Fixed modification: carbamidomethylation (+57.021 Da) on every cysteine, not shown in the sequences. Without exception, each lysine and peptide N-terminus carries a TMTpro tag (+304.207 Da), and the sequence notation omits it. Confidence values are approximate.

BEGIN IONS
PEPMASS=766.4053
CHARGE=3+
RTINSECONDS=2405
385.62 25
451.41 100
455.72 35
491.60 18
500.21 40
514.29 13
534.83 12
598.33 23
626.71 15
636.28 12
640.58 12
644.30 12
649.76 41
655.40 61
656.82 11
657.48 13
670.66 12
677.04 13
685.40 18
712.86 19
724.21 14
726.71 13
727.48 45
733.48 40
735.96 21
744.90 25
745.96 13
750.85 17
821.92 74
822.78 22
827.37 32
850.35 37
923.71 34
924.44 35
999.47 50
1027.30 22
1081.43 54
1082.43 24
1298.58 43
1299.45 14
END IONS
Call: THQVSAAPTS(fo)SAGDGFK
How sure: tentative
Not ruled out: THQVSAAPT(fo)SSAGDGFK - speculative; THQVSAAPTSS(fo)AGDGFK - speculative
Protein match: Sterol carrier protein 2 (Scp2, P32020)
Observed mass: 2296.194 Da
Identified fragments (top candidate): b4^2 or y4^2 = 385.62, y1 = 451.41, b7^2 = 500.21, y2 = 598.33, y10^2 = 649.76, y3 = 655.40, b10^2 = 656.82, y11^2 = 685.40, b12^2 = 735.96, b14^2 = 821.92, y5 = 827.37, b15^2 = 850.35, b16^2 = 924.44, b7 = 999.47, y10 = 1298.58, y10 13C = 1299.45

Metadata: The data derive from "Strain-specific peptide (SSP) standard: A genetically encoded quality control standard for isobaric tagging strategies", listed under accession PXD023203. In terms of species, the sample is from Mus musculus. Experimental condition: material: liver; mixed channels: liver from 8 mouse strains (129S1/SvImJ, A/J, C57BL/6J, CAST/EiJ, NOD/ShiLtJ, NZO/HlLtJ, PWK/PhJ, WSB/EiJ). The peptides come from proteins digested with trypsin. The instrument in this experiment was Orbitrap Eclipse; ions were fragmented by CID. Fragment tolerance: 0.5 m/z.